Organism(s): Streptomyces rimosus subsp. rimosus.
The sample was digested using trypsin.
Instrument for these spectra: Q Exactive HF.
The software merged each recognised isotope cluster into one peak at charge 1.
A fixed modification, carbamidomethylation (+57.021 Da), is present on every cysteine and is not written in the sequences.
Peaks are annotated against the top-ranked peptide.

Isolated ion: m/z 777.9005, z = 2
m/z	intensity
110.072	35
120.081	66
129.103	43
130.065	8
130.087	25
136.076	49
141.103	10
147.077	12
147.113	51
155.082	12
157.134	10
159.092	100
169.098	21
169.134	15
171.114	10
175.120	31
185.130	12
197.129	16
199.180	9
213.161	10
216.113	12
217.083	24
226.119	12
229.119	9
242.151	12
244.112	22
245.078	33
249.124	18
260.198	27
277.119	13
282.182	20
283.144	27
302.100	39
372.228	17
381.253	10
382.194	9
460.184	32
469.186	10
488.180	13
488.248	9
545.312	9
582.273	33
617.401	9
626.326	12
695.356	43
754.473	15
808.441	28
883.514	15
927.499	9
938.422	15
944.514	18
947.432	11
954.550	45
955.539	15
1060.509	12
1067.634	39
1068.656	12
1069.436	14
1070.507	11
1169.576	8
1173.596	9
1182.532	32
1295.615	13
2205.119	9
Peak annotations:
- 147.113: y1 +K
- 260.198: y2 +L
- 617.401: y5 +MLI
- 754.473: y6 +H
- 883.514: y7 +E
- 954.550: y8 +A
- 1067.634: y9 +L
- 245.078: b2 +DE
- 302.100: b3 +G
- 488.180: b4 +W
- 1069.436: b9
- 1182.532: b10 +L
- 1295.615: b11 +I
- 129.103: y1-H2O
- 130.087: y1-NH3
- 217.083: a2
- 460.184: a4
- 382.194: int. HML
- 469.186: int. AEHM
- 110.072: imm(H)
- 159.092: imm(W)
First choice: DEGWLAEHMLILK (0.99)
Chemical formula: C71H111N17O20S | Precursor error: -3.1 ppm | Order not shown by the fragments: D1-E2